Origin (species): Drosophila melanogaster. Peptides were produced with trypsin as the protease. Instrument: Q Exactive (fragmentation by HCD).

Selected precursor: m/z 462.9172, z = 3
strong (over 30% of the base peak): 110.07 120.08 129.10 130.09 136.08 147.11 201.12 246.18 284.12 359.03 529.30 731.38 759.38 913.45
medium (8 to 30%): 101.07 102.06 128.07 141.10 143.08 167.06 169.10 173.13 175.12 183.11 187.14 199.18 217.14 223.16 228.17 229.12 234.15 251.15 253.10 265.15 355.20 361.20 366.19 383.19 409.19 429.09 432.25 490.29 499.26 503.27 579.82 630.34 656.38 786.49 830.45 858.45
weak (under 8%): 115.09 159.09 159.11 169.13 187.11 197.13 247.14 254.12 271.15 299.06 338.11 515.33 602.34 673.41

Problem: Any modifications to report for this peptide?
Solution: Negative.

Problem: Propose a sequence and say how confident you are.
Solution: DLNRPYVPADVK
Posterior probability: 0.99
Other possibilities: none

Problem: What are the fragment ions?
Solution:
a2: 201.12
int. PAD: 284.12
y5: 529.30
y1-H2O: 129.10
y1: 147.11
y2: 246.18
b6: 759.38
imm Y: 136.08
a6: 731.38
y1-NH3: 130.09
int. VPAD: 383.19
y5 2+: 265.15
b4: 499.26
a7: 830.45
y10 2+: 579.82
y3: 361.20
b2: 229.12
y4: 432.25
y2-H2O: 228.17
b7: 858.45

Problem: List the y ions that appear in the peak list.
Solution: y1, y2, y3, y4, y5 and y10.

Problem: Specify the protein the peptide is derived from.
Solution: Nucleoporin Nup37 (Nup37, Q9VBU8), residues 233 to 244.

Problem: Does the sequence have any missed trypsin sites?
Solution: No missed cleavages.